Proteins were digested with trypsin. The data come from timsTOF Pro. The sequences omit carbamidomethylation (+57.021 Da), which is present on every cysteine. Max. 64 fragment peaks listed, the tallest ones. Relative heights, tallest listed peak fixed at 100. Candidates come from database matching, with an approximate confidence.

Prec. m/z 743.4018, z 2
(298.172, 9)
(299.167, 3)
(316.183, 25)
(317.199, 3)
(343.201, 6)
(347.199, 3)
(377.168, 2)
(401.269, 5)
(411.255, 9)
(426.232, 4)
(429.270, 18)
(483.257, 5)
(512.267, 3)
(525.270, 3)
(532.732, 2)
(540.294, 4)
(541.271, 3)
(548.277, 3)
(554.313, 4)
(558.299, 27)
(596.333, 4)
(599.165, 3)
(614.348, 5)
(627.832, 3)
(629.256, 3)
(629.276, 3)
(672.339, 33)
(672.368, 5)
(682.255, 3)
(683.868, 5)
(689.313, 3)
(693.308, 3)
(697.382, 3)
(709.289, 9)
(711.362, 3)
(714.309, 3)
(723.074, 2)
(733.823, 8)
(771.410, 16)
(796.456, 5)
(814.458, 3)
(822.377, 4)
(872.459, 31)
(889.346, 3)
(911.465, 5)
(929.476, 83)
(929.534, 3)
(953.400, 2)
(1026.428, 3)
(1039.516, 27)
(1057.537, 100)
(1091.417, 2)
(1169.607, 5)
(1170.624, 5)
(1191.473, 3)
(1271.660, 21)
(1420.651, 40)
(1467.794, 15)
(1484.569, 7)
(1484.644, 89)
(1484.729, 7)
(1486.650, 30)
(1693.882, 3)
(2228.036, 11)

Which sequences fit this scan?
TITIQGTVNPNATR 0.99

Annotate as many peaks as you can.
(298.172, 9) b3-H2O
(299.167, 3) ?
(316.183, 25) b3
(317.199, 3) ?
(343.201, 6) ?
(347.199, 3) y3
(377.168, 2) ?
(401.269, 5) ?
(411.255, 9) b4-H2O
(426.232, 4) ?
(429.270, 18) b4
(483.257, 5) ?
(512.267, 3) ?
(525.270, 3) ?
(532.732, 2) ?
(540.294, 4) b5-NH3
(541.271, 3) y5-NH3
(548.277, 3) ?
(554.313, 4) ?
(558.299, 27) y5
(596.333, 4) b6-H2O
(599.165, 3) ?
(614.348, 5) b6
(627.832, 3) y12-NH3²⁺
(629.256, 3) ?
(629.276, 3) ?
(672.339, 33) y6
(672.368, 5) ?
(682.255, 3) ?
(683.868, 5) y13-H2O²⁺
(689.313, 3) ?
(693.308, 3) ?
(697.382, 3) b7-H2O
(709.289, 9) ?
(711.362, 3) ?
(714.309, 3) ?
(723.074, 2) ?
(733.823, 8) ?
(771.410, 16) y7
(796.456, 5) b8-H2O
(814.458, 3) b8
(822.377, 4) ?
(872.459, 31) y8
(889.346, 3) ?
(911.465, 5) y9-H2O
(929.476, 83) y9
(929.534, 3) ?
(953.400, 2) ?
(1026.428, 3) ?
(1039.516, 27) y10-H2O
(1057.537, 100) y10
(1091.417, 2) ?
(1169.607, 5) ?
(1170.624, 5) y11
(1191.473, 3) ?
(1271.660, 21) y12
(1420.651, 40) ?
(1467.794, 15) ?
(1484.569, 7) ?
(1484.644, 89) ?
(1484.729, 7) ?
(1486.650, 30) ?
(1693.882, 3) ?
(2228.036, 11) ?

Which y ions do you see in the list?
y3, y5, y6, y7, y8, y9, y10, y11 and y12.

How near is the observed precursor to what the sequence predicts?
Computed m/z 743.4046, giving -3.8 ppm error.

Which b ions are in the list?
b3, b4, b6 and b8.

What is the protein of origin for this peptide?
Galectin (LOC116041161, A0A8C9Z7T9, Sander lucioperca), residues 243 to 256.